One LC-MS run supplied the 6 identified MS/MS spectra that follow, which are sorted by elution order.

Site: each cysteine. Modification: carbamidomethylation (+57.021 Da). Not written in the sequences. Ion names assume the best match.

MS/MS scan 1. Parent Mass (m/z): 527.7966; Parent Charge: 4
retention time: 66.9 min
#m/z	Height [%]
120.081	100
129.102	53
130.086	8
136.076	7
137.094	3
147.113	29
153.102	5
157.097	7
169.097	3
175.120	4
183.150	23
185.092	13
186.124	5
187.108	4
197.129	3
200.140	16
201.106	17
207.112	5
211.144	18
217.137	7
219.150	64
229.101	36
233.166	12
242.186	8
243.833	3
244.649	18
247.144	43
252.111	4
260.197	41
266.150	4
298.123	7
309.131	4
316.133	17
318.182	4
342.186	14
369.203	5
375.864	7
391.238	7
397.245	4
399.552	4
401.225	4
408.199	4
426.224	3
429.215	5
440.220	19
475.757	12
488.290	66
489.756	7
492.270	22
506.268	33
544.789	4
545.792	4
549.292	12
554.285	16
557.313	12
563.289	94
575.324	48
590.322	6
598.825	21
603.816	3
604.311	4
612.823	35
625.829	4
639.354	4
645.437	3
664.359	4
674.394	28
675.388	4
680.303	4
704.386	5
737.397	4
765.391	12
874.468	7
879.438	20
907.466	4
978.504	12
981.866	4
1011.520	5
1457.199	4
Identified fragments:
m/z 120.081: imm F
m/z 129.102: y1-H2O
m/z 130.086: y1-NH3
m/z 147.113: y1
m/z 157.097: int. SP-CO
m/z 169.097: int. VS-H2O
m/z 183.150: int. PL-CO
m/z 185.092: int. SP
m/z 187.108: int. VS
m/z 197.129: int. VP
m/z 200.140: int. AK
m/z 201.106: int. PM-CO
m/z 211.144: int. PL
m/z 219.150: a2
m/z 229.101: int. PM
m/z 242.186: y2-H2O
m/z 244.649: y4++
m/z 247.144: b2
m/z 252.111: int. HN
m/z 260.197: y2
m/z 298.123: int. SPM-H2O
m/z 309.131: int. GHN
m/z 316.133: int. SPM
m/z 318.182: b3
m/z 342.186: int. PML
m/z 375.864: b10+++
m/z 391.238: y3
m/z 397.245: int. PLVS
m/z 408.199: int. GHNV
m/z 429.215: int. SPML
m/z 488.290: y4
m/z 506.268: b9++
m/z 554.285: b10-H2O++
m/z 557.313: b5-H2O
m/z 563.289: b10++
m/z 575.324: b5
m/z 603.816: b11-H2O++
m/z 604.311: b11-NH3++
m/z 612.823: b11++
m/z 674.394: y6
m/z 874.468: b8
m/z 1011.520: b9
First choice: FVAKEELGHNVPLVSPMLK
ID confidence: firm, 99%
Chemical formula: C97H158N24O26S
Mass error: +3.5 ppm
From protein: Acyltransferase family protein (TDE_1989, Q73L76)
Residues the ladder does not order: F1-V2, K4-E5, E6-G8, P12-L13, V14-S15

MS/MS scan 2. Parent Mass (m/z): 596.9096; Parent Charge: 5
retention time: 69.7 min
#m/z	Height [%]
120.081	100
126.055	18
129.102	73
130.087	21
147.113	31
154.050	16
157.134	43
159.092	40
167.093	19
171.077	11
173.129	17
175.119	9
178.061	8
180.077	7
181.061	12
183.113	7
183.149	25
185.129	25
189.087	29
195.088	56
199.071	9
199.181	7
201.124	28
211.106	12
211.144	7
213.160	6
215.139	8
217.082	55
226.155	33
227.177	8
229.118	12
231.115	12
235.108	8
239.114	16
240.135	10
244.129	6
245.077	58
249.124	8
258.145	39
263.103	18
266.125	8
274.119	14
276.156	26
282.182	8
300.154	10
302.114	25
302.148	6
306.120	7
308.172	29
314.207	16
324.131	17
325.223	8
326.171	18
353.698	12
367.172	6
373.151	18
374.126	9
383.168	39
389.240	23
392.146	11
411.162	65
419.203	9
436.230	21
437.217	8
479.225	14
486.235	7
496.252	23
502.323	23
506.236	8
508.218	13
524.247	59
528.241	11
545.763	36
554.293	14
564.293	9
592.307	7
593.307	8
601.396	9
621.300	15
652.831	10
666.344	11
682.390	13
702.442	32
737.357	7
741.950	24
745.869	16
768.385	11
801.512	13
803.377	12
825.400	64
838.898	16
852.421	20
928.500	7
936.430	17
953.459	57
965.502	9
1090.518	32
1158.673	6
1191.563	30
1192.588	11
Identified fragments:
m/z 120.081: imm F
m/z 129.102: y1-H2O
m/z 130.087: y1-NH3
m/z 147.113: y1
m/z 189.087: a2
m/z 199.071: b2-H2O
m/z 217.082: b2
m/z 258.145: y2-H2O
m/z 276.156: y2
m/z 302.148: b6-H2O++
m/z 306.120: int. EGH-H2O
m/z 308.172: int. GHI
m/z 314.207: int. TVL
m/z 324.131: int. EGH
m/z 325.223: int. PKV
m/z 326.171: int. PLD
m/z 383.168: a4
m/z 389.240: y3
m/z 392.146: int. DEF
m/z 411.162: b4
m/z 437.217: int. EGHI
m/z 496.252: a5
m/z 502.323: y4
m/z 506.236: b5-H2O
m/z 524.247: b5
m/z 554.293: int. PKVND
m/z 593.307: parent-H2O^5
m/z 601.396: y5
m/z 621.300: b6
m/z 682.390: int. PKVNDK
m/z 702.442: y6
m/z 741.950: y13++
m/z 801.512: y7
m/z 928.500: y16++
m/z 1090.518: b19++
m/z 1158.673: y10
First choice: SEGHIPLDEFDEEPKVNDKVTVLIEK
ID confidence: firm, 99%
Chemical formula: C132H210N32O46
Mass error: +1.3 ppm
From protein: Cytidylate kinase (cmk, Q73KY7)
Residues the ladder does not order: S1-E2, G3-H4, L7-F10, D11-E13, P14-V16, N17-K19

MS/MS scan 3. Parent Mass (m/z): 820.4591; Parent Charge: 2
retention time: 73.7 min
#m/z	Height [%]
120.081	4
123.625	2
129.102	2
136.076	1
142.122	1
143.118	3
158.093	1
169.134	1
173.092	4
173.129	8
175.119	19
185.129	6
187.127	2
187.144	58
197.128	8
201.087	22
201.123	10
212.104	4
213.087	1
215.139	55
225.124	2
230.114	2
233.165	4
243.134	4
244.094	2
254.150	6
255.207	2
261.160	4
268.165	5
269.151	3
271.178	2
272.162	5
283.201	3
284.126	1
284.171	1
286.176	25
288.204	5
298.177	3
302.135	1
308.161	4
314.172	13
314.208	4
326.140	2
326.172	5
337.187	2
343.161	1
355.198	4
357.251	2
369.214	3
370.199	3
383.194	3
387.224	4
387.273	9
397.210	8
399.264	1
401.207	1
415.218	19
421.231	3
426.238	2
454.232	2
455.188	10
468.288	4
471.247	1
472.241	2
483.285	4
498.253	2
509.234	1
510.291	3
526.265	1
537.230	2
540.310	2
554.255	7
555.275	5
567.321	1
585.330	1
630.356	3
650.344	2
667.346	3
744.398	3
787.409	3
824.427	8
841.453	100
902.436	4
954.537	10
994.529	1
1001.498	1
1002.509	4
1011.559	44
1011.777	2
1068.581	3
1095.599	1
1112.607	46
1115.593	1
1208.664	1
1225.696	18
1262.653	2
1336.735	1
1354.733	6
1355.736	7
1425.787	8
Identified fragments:
m/z 158.093: y1-NH3
m/z 173.092: int. AE-CO
m/z 175.119: y1
m/z 185.129: int. LA
m/z 187.144: a2
m/z 197.128: b2-H2O
m/z 201.087: int. AE
m/z 212.104: int. PN
m/z 215.139: b2
m/z 225.124: int. EL-H2O
m/z 243.134: int. EL
m/z 244.094: int. NE
m/z 254.150: int. LTG-H2O
m/z 268.165: b3-H2O
m/z 271.178: y2-NH3
m/z 272.162: int. LTG
m/z 286.176: b3
m/z 288.204: y2
m/z 314.172: int. LAE
m/z 343.161: int. NEV
m/z 369.214: int. TGLP
m/z 387.224: a4
m/z 387.273: y3
m/z 397.210: b4-H2O
m/z 415.218: b4
m/z 421.231: y7++
m/z 455.188: int. PNNE
m/z 510.291: b5-H2O
m/z 554.255: int. PNNEV
m/z 630.356: y5
m/z 667.346: int. PNNEVI
m/z 744.398: y6
m/z 824.427: y7-NH3
m/z 841.453: y7
m/z 954.537: y8
m/z 994.529: y9-NH3
m/z 1011.559: y9
m/z 1112.607: y10
m/z 1208.664: y11-NH3
m/z 1225.696: y11
m/z 1354.733: y12
m/z 1355.736: y12 isotope
First choice: TLAELTGLPNNEVIR
ID confidence: firm, 99%
Chemical formula: C71H122N20O24
Mass error: +5.8 ppm
From protein: Conserved domain protein (TDE_2369, Q73K53)
Residues the ladder does not order: T1-L2, N11-E12

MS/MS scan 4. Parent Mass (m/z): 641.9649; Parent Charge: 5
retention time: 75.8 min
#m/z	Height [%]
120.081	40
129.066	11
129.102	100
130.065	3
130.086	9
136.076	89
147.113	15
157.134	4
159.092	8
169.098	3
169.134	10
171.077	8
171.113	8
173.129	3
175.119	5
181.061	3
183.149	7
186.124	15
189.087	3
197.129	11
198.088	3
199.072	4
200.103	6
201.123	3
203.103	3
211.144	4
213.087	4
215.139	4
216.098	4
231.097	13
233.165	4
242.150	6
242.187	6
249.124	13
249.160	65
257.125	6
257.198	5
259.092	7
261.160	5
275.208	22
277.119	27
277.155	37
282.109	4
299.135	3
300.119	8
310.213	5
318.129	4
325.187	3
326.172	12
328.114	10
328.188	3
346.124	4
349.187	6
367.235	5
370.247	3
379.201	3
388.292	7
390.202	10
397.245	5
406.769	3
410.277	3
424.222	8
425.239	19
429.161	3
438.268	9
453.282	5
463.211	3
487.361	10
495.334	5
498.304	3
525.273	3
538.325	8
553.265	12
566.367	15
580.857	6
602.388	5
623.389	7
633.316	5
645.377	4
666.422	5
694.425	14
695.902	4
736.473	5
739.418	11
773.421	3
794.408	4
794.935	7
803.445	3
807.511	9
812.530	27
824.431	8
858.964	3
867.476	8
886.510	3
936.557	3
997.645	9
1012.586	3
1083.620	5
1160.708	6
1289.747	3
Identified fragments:
m/z 120.081: imm F
m/z 129.066: int. GA
m/z 129.102: y1-H2O
m/z 130.086: y1-NH3
m/z 136.076: imm Y
m/z 147.113: y1
m/z 169.134: int. PV-CO
m/z 171.077: int. ST-H2O
m/z 171.113: int. IG
m/z 183.149: int. PI-CO
m/z 186.124: int. GK
m/z 189.087: int. ST
m/z 197.129: int. PV
m/z 198.088: int. QS-H2O
m/z 200.103: int. AQ
m/z 203.103: int. TE-CO
m/z 211.144: int. PI
m/z 213.087: int. TE-H2O
m/z 216.098: int. QS
m/z 231.097: int. TE
m/z 233.165: int. LF-CO
m/z 242.150: int. IGA
m/z 242.187: int. IK
m/z 249.124: int. FE-CO
m/z 249.160: a2
m/z 257.125: int. GAQ
m/z 257.198: y2-H2O
m/z 261.160: int. LF
m/z 275.208: y2
m/z 277.119: int. FE
m/z 277.155: b2
m/z 300.119: int. STE-H2O
m/z 310.213: int. PVL
m/z 318.129: int. STE
m/z 326.172: int. PID
m/z 328.188: int. IDV
m/z 349.187: int. YGK
m/z 367.235: int. PVLG
m/z 370.247: int. IGAK
m/z 388.292: y3
m/z 390.202: int. LFE
m/z 406.769: y7++
m/z 424.222: b3
m/z 425.239: int. PIDV
m/z 487.361: y4
m/z 525.273: a4
m/z 538.325: int. PIDVI
m/z 553.265: b4
m/z 580.857: y10++
m/z 602.388: y5
m/z 645.377: y11++
m/z 666.422: int. PIDVIK
m/z 695.902: y12++
m/z 739.418: y13++
m/z 794.408: b7
m/z 794.935: y14-NH3++
m/z 803.445: y14++
m/z 812.530: y7
m/z 858.964: y16-NH3++
m/z 867.476: y16++
m/z 997.645: y9
m/z 1160.708: y10
m/z 1289.747: y11
First choice: YLFEIGAKPVLGAIGAQSTEYGKPIDVIKK
ID confidence: firm, 99%
Chemical formula: C150H241N35O42
Mass error: +2.6 ppm
From protein: Ferritin (TDE_0449, Q73QJ4)
Residues the ladder does not order: Y1-L2, I5-A7, K8-I14, G15-A16, G22-K23, P24-I25

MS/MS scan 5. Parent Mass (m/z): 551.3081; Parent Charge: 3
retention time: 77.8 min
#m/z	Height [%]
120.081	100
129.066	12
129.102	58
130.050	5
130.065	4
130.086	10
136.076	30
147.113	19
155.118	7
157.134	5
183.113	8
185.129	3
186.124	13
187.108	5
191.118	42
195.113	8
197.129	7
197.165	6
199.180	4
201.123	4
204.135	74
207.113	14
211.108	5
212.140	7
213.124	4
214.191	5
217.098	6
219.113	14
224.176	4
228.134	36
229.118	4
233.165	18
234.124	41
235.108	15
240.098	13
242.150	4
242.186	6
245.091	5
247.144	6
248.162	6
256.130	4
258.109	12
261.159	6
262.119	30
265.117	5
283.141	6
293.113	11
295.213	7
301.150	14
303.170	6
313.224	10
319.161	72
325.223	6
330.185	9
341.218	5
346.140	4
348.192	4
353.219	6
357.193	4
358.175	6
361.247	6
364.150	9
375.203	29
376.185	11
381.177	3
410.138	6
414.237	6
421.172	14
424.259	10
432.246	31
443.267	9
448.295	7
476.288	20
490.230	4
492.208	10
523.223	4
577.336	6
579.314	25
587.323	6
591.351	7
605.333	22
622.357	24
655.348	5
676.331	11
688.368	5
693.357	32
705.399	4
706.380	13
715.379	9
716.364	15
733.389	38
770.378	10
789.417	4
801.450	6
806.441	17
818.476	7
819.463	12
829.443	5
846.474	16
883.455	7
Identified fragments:
m/z 120.081: imm F
m/z 129.102: y1-H2O
m/z 130.086: y1-NH3
m/z 136.076: imm Y
m/z 147.113: y1
m/z 157.134: int. LA-CO
m/z 185.129: int. LA
m/z 186.124: y2-H2O
m/z 187.108: y2-NH3
m/z 201.123: int. ID-CO
m/z 204.135: y2
m/z 207.113: int. AY-CO
m/z 214.191: a2
m/z 224.176: b2-H2O
m/z 228.134: int. LN
m/z 229.118: int. ID
m/z 233.165: int. FI-CO
m/z 234.124: int. NF-CO
m/z 235.108: int. AY
m/z 240.098: int. EQ-H2O
m/z 242.150: int. QI
m/z 242.186: b2
m/z 258.109: int. EQ
m/z 261.159: int. FI
m/z 262.119: int. NF
m/z 265.117: int. YE-CO
m/z 293.113: int. YE
m/z 295.213: b3-H2O
m/z 301.150: y3-H2O
m/z 303.170: b5++
m/z 313.224: b3
m/z 319.161: y3
m/z 341.218: int. ILN
m/z 346.140: int. AYE-H2O
m/z 348.192: int. LAY
m/z 364.150: int. AYE
m/z 375.203: int. LNF
m/z 376.185: int. FID
m/z 414.237: y4-H2O
m/z 421.172: int. YEQ
m/z 432.246: y4
m/z 448.295: a4
m/z 476.288: b4
m/z 490.230: int. NFID
m/z 492.208: int. AYEQ
m/z 577.336: a5
m/z 579.314: y5
m/z 587.323: b5-H2O
m/z 605.333: b5
m/z 676.331: y6-NH3
m/z 693.357: y6
m/z 705.399: a6
m/z 715.379: b6-H2O
m/z 716.364: b6-NH3
m/z 733.389: b6
m/z 789.417: y7-NH3
m/z 806.441: y7
m/z 818.476: a7
m/z 829.443: b7-NH3
m/z 846.474: b7
First choice: KLAYEQILNFIDGK
ID confidence: firm, 99%
Chemical formula: C77H122N18O22
Mass error: +2.6 ppm
From protein: Lipoprotein, putative (TDE_0951, Q73P48)
Residues the ladder does not order: K1-L2

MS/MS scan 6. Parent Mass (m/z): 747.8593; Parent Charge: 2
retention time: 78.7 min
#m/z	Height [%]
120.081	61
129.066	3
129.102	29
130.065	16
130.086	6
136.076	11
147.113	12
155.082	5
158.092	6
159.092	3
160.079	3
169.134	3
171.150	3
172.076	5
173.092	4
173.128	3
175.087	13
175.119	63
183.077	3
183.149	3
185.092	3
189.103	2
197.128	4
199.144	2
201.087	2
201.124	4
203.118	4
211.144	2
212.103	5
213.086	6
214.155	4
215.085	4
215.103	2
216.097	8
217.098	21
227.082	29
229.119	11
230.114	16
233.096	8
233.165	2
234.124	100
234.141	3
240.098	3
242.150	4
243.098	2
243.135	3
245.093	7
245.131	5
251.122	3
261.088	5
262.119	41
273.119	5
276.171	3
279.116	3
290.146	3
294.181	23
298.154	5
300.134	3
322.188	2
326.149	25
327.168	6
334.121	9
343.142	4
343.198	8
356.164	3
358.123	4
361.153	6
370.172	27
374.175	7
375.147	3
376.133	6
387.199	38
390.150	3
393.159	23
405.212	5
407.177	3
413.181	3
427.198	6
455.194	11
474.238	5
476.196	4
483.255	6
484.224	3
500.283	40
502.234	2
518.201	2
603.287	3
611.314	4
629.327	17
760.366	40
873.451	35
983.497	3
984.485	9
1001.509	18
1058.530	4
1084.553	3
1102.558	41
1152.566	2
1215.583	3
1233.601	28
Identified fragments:
m/z 120.081: imm F
m/z 158.092: y1-NH3
m/z 175.119: y1
m/z 183.149: int. LP-CO
m/z 185.092: int. PD-CO
m/z 211.144: int. LP
m/z 212.103: int. TQ-H2O
m/z 213.086: int. PD
m/z 214.155: int. QL-CO
m/z 215.085: int. MT-H2O
m/z 230.114: int. TQ
m/z 233.096: int. MT
m/z 234.124: a2
m/z 242.150: int. QL
m/z 243.135: int. EL
m/z 245.093: b2-NH3
m/z 245.131: int. LM
m/z 251.122: int. FM-CO
m/z 262.119: b2
m/z 273.119: y2-NH3
m/z 279.116: int. FM
m/z 290.146: y2
m/z 343.142: int. MTQ-H2O
m/z 343.198: int. TQL
m/z 356.164: int. LME-H2O
m/z 361.153: int. MTQ
m/z 370.172: y3-NH3
m/z 374.175: int. LME
m/z 375.147: b3-H2O
m/z 376.133: b3-NH3
m/z 387.199: y3
m/z 393.159: b3
m/z 474.238: int. MTQL
m/z 476.196: b4-H2O
m/z 483.255: y4-NH3
m/z 500.283: y4
m/z 502.234: int. QLME
m/z 611.314: y5-H2O
m/z 629.327: y5
m/z 760.366: y6
m/z 873.451: y7
m/z 983.497: y8-H2O
m/z 984.485: y8-NH3
m/z 1001.509: y8
m/z 1084.553: y9-H2O
m/z 1102.558: y9
m/z 1215.583: y10-H2O
m/z 1233.601: y10
First choice: NFMTQLMELPDR
ID confidence: firm, 99%
Chemical formula: C64H103N17O20S2
Mass error: +2.3 ppm
From protein: AMP-binding enzyme family protein (TDE_1742, Q73LX0)
Residues the ladder does not order: N1-F2

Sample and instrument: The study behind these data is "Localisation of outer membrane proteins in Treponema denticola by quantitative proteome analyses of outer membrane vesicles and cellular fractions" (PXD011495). Species: Treponema denticola ATCC 35405. Conditions of this sample: strain: ATCC 35405. Proteolysis: trypsin. The measurements used Q Exactive as the mass spectrometer and HCD for fragmentation.